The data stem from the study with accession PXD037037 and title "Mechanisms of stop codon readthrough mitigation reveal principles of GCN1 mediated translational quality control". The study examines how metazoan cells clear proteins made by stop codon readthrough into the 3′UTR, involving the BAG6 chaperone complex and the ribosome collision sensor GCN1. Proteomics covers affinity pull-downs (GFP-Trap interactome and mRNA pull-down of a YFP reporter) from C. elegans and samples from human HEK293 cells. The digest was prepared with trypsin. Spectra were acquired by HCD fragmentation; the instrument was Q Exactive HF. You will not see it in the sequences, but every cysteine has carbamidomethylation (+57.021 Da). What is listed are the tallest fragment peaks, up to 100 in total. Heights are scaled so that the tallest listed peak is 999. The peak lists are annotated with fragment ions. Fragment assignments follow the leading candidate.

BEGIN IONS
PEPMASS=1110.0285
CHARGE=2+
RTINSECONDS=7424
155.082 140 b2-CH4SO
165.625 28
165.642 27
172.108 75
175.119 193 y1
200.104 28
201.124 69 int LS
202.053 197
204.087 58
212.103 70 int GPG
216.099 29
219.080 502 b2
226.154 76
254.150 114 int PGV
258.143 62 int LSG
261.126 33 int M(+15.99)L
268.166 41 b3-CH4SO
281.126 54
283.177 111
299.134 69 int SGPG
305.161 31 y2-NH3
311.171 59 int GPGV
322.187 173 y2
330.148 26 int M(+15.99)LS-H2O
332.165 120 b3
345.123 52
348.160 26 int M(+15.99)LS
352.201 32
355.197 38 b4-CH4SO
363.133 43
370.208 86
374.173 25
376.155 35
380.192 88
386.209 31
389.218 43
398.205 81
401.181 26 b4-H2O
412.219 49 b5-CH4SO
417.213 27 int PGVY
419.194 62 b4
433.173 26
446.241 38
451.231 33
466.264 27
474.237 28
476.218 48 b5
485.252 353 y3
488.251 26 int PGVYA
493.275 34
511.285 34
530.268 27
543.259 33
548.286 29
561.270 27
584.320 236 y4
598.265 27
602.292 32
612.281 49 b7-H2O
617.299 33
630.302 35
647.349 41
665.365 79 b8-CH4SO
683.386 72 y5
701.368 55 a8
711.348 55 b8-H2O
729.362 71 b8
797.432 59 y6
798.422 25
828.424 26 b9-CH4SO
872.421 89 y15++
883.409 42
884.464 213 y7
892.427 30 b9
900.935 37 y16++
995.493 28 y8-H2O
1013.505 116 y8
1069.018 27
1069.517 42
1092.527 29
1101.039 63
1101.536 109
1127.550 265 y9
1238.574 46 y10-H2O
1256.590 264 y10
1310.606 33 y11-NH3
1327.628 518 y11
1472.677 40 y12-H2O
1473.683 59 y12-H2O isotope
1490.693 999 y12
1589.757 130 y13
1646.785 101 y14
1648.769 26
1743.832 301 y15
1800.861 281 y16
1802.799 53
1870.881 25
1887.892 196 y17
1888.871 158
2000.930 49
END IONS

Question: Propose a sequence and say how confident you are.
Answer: AM(+15.99)LSGPGVYAENESNVVYFR (99%)

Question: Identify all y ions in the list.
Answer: y1, y2, y3, y4, y5, y6, y7, y8, y9, y10, y11, y12, y13, y14, y15, y16 and y17.

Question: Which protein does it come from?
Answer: Elongin-C (elc-1, Q9BKS1, Caenorhabditis elegans), residues 56 to 75.